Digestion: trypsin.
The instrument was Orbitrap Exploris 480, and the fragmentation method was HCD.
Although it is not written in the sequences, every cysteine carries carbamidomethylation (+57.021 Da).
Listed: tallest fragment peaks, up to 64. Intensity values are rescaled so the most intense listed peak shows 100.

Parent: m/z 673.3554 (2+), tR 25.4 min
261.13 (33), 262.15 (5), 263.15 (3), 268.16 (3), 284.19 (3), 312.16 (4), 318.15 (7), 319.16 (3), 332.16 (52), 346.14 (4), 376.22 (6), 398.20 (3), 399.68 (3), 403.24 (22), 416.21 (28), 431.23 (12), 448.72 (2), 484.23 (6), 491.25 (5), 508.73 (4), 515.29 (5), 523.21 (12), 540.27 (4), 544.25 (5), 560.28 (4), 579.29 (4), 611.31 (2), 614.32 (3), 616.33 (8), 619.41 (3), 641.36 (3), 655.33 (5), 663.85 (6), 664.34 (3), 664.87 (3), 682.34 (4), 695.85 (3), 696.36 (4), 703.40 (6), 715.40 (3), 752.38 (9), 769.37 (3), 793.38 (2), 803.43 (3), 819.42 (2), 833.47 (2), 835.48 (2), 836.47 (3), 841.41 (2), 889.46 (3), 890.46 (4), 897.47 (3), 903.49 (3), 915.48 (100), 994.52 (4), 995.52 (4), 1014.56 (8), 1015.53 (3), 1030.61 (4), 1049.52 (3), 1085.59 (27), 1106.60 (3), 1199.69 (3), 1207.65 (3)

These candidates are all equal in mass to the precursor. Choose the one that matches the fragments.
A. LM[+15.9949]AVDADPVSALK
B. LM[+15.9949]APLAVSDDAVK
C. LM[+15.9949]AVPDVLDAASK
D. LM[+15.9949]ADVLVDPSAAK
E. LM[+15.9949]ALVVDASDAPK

Choice C (LM[+15.9949]AVPDVLDAASK).

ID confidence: 0.99
Peak assignments: 261.13 [b2], 268.16 [b3-CH4SO], 312.16 [VPD internal], 318.15 [M[+15.9949]AV internal], 332.16 [b3], 376.22 [y4], 403.24 [a4], 431.23 [b4], 491.25 [y5], 540.27 [PDVLD internal], 611.31 [PDVLDA internal], 641.36 [p-CH4SO++], 703.40 [y7], 897.47 [y9-H2O], 915.48 [y9], 1014.56 [y10], 1085.59 [y11]